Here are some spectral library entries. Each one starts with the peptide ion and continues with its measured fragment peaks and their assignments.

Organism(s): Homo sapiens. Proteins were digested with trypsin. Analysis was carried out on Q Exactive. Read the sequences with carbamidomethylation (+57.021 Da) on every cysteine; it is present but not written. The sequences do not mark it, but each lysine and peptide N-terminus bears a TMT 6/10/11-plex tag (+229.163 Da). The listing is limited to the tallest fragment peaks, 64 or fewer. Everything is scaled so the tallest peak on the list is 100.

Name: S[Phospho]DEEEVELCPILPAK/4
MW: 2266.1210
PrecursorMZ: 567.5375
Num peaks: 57
112.430 6
132.101 5
132.324 6
133.042 26 C(cam) immonium
136.075 8
140.981 5
141.101 9
151.132 6
156.999 6
176.159 11
183.112 8
183.148 38 internal PI-28
201.123 7 internal EV-28
211.143 23 internal PI
220.957 5
225.122 6
229.117 8 internal EV
230.169 35 intact tag
237.674 6
241.080 7
248.180 10
272.685 20 y(3)^2
312.315 6
324.226 6 internal PIL
371.173 15 internal LCP
376.274 57 y(1)
385.153 12
411.731 10
414.217 21 b(2)-98
447.311 39 y(2)
457.523 6
512.195 11 b(2)
515.267 10
529.280 29
543.260 8 b(3)-98
544.363 100 y(3)
588.339 10
641.237 13 b(3)
657.448 12 y(4)
672.302 17 b(4)-98
749.790 8
770.278 19 b(4)
773.345 9
801.341 28 b(5)-98
871.324 10 a(5)
871.403 7
872.426 7
899.316 36 b(5)
920.118 6
968.738 7
971.295 6
998.389 7 b(6)
1029.450 8 b(7)-98
1127.427 15 b(7)
1439.857 6
2110.193 8
2230.139 8
Conf.: high

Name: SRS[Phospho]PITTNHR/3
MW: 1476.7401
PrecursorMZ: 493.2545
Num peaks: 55
110.068 5
110.071 100 H immonium
112.087 22 R-17 immonium
115.086 19
139.086 7
140.081 7
158.092 27 y(1)-17
173.288 5
175.119 86 y(1)
175.156 6
176.159 9
183.149 22
185.092 6
216.144 11
223.157 13
228.144 7
230.170 24 intact tag
237.156 44 b(2)^2
246.160 9
247.195 7
248.180 17
252.108 7 internal NH
252.146 6
257.668 14
266.674 57
271.666 58 b(3)-98^2
278.124 10
297.681 23
306.657 32
312.178 10 y(2)
317.202 14 b(1)
320.654 15 b(3)^2
320.834 7
334.229 27
353.154 6 internal TNH
362.737 9
392.167 7
409.195 11 y(3)-17
426.222 10 y(3)
431.281 18
456.277 15 b(2)-17
525.300 18
527.268 15 y(4)
534.801 8 b(8)-98^2
542.325 13 b(3)-98
543.308 15
610.310 6 y(5)-18
611.336 8
628.314 44 y(5)
741.397 9 y(6)
838.452 38 y(7)
857.832 6
1040.734 6
1454.701 10
1528.820 7
Conf.: high

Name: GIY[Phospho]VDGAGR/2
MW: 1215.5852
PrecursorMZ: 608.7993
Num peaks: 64
110.071 7
112.087 6 R-17 immonium
115.086 5
116.070 7
145.060 2
155.081 3
158.092 10 y(1)-17
159.091 18
169.061 6
173.055 2
175.119 39 y(1)
186.087 10 internal GAG
187.086 2
188.159 7
190.082 2
226.118 4
227.102 3
230.170 25 intact tag
246.156 2
252.097 2
255.144 2
259.197 5 a(1)
268.140 2
269.124 5
283.103 2
286.150 5 y(3)-17
287.191 11 b(1)
301.114 4 internal DGAG
303.177 2 y(3)
304.217 2
308.134 3
313.164 2
325.161 8
326.145 12
330.233 25
341.160 3
343.172 7 y(4)-17
360.198 100 y(4)
376.275 2
386.178 5
401.214 2
402.218 92
429.219 7
440.188 3
441.173 2
446.235 2
456.188 7 internal IY[Phospho]V
457.212 4 y(5)-18
458.198 9 y(5)-17
458.281 2
475.225 17 y(5)
499.272 2
528.296 5
556.292 22
641.267 2
648.294 2
714.376 17 a(4)
718.325 2
742.371 6 b(4)
760.381 4
797.366 5
798.352 4
815.377 48
857.396 8 b(5)
Conf.: high